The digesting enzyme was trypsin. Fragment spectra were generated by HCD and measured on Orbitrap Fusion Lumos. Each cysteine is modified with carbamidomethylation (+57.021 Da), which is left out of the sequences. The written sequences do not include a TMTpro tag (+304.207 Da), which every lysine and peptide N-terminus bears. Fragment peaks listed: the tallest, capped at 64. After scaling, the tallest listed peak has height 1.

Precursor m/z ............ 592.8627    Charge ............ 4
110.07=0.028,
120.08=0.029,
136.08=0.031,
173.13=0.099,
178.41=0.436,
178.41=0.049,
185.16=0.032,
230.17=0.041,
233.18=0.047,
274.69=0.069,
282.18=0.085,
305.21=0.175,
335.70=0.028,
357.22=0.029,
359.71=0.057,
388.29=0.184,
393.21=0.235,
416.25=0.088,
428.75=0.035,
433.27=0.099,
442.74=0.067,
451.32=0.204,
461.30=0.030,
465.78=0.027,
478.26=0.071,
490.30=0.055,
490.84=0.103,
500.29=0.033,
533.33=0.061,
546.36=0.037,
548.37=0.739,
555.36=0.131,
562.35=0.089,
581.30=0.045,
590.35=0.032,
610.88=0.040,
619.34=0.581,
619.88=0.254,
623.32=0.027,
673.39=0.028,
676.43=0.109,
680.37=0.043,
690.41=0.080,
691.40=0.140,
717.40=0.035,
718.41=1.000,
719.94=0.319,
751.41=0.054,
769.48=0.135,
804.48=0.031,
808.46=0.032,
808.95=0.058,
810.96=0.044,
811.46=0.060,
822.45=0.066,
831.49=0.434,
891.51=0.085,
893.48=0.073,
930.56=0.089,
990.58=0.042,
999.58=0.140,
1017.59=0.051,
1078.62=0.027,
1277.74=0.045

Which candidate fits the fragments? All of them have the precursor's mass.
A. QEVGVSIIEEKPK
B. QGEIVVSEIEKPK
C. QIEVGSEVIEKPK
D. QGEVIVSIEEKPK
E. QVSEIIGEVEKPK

D, peptide QGEVIVSIEEKPK.

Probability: 0.99
Annotated peaks:
274.69,y2++
305.21,cleaved tag
433.27,b1
451.32,y1
490.30,b2
490.84,y3++
546.36,y4-H2O++
548.37,y2
555.36,y4++
562.35,int. EK
610.88,y5-H2O++
619.34,b3
619.88,y5++
673.39,int. EEK-H2O
676.43,y6++
690.41,a4
691.40,int. EEK
718.41,b4
719.94,y7++
769.48,y8++
804.48,int. IEEK
831.49,b5
930.56,b6
999.58,b7-H2O
1017.59,b7
Likely co-fragmented peptide: LDHDVAAAVSGVYR, 3+, precursor 592.99. Ions: b2 533.33, y5 581.30, y6 680.37, y7 751.41, y8 822.45, y9 893.48